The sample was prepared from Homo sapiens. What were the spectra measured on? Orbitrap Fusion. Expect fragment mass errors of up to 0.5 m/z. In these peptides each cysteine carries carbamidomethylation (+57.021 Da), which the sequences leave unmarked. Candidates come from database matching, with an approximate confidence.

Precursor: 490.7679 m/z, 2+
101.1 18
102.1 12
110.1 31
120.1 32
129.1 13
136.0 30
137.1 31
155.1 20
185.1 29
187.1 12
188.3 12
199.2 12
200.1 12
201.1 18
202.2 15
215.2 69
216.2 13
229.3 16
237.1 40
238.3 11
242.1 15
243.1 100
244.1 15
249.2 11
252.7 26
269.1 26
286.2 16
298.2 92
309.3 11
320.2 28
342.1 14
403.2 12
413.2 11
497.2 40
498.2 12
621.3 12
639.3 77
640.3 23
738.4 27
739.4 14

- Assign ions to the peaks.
  185.1 = y1 +R(+10), 298.2 = y2 +I, 413.2 = y3 +D, 639.3 = y5 +PE, 320.2 = y5++, 738.4 = y6 +V, 243.1 = b2 +LE, 342.1 = b3 +V, 621.3 = y5-H2O, 215.2 = a2, 640.3 = y5 isotope, 739.4 = y6 isotope

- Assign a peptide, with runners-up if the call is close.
  LEVPEDIR(+10)
Confidence in the match: almost certain, 99%
Close rivals: none in contention

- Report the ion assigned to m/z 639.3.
  mz=639.3; ion=y5; description=the last 5 residues (PEDIR), charge 1+

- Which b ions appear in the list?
  b2 and b3.